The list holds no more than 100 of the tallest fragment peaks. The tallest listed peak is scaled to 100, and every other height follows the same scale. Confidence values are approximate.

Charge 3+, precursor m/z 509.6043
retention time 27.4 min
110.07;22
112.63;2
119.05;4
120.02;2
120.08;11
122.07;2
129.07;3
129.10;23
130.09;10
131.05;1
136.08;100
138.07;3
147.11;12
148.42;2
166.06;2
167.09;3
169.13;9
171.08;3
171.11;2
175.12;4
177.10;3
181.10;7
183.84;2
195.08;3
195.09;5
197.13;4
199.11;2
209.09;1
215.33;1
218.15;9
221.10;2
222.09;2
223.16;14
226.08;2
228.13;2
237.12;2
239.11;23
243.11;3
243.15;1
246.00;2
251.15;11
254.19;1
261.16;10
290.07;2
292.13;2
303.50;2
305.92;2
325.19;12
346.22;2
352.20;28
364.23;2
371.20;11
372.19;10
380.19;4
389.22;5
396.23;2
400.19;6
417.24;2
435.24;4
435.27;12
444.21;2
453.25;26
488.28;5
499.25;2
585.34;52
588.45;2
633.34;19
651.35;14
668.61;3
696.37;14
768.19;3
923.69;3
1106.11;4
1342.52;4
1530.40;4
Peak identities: [(147.11, "y1 +K"), (261.16, "y2 +N"), (389.22, "y3 +Q"), (488.28, "y4 +V"), (585.34, "y5 +P"), (239.11, "b2 +TH"), (352.20, "b3 +I"), (453.25, "b4 +T"), (651.35, "b6 +PT"), (129.10, "y1-H2O"), (130.09, "y1-NH3"), (243.15, "y2-H2O"), (371.20, "y3-H2O"), (372.19, "y3-NH3"), (696.37, "y6-NH3"), (221.10, "b2-H2O"), (435.24, "b4-H2O"), (633.34, "b6-H2O"), (169.13, "int PV-CO"), (171.11, "int TP-CO"), (181.10, "int TP-H2O"), (197.13, "int PV"), (199.11, "int TP"), (223.16, "int HI-CO"), (228.13, "int VQ"), (243.11, "int QN"), (251.15, "int HI"), (292.13, "int YQ"), (325.19, "int QPV"), (110.07, "imm H"), (136.08, "imm Y")]
Match: THITPTYQPVQNK
Confidence in the match: firm
Modifications: none
Chemical formula: C68H107N19O21
Monoisotopic mass: 1525.7889 Da
Error: +1.4 ppm
Share of listed intensity explained: 77%
Backbone bonds with an ion: 9 of 12
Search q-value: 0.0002
Protein: TBC1 domain family member 23 (A0A3Q0KTG0)
Location: 573-585
Observed mass: 1525.791 Da

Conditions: Taxonomy: Schistosoma mansoni. Sample details: material: esophageal fragment; time: adult, 45 days after mouse infection. Proteins were cut into peptides with trypsin.